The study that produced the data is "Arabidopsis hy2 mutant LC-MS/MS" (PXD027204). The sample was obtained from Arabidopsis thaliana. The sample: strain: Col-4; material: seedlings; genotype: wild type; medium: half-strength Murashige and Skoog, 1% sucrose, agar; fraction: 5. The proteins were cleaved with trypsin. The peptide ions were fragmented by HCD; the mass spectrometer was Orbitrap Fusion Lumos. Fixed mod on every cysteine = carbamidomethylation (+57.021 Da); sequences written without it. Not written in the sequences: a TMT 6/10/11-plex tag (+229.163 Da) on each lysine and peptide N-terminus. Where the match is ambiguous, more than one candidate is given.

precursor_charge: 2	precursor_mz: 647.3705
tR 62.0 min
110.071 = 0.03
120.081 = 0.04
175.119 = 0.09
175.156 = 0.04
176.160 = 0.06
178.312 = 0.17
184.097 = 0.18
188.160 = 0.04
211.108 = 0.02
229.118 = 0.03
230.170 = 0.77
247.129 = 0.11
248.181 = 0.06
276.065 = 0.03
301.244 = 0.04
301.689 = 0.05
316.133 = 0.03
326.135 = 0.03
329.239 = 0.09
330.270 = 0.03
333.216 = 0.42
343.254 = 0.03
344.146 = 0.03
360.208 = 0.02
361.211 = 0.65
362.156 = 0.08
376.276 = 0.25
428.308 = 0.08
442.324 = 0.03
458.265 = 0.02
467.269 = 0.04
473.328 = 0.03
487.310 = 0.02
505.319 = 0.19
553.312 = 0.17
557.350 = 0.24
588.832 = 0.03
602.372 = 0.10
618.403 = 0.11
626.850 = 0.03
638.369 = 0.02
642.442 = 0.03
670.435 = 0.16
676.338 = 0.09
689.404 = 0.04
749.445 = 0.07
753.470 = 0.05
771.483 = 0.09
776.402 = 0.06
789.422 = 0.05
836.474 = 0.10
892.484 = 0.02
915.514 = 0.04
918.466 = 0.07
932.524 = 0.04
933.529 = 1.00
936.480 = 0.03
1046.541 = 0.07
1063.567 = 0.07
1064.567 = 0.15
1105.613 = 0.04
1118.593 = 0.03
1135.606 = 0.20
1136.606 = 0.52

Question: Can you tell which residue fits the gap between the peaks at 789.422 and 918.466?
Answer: The interval measures 129.044 and matches glutamate (E), residue mass 129.043.

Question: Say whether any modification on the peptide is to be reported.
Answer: Negative.

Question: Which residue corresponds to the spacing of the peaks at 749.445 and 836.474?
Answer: Subtraction gives 87.029, which matches the residue mass of serine (S) (87.032).

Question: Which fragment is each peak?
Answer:
m/z 376.276: y1 +K
m/z 505.319: y2 +E
m/z 618.403: y3 +I
m/z 749.445: y4 +M
m/z 836.474: y5 +S
m/z 933.529: y6 +P
m/z 467.269: y6++
m/z 361.211: b1 +M
m/z 458.265: b2 +P
m/z 676.338: b4 +SM
m/z 789.422: b5 +I
m/z 918.466: b6 +E
m/z 487.310: y2-H2O
m/z 915.514: y6-H2O
m/z 333.216: a1
m/z 638.369: precursor-H2O++
m/z 316.133: int. PSM
m/z 230.170: intact tag

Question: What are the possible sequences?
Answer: {"MPSMIEK": "confident"}

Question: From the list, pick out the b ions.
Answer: b1, b2, b4, b5 and b6.

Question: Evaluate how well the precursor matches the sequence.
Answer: Calculated m/z 647.3692 implies an error of +2.0 ppm.

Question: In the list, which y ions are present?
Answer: y1, y2, y3, y4, y5 and y6.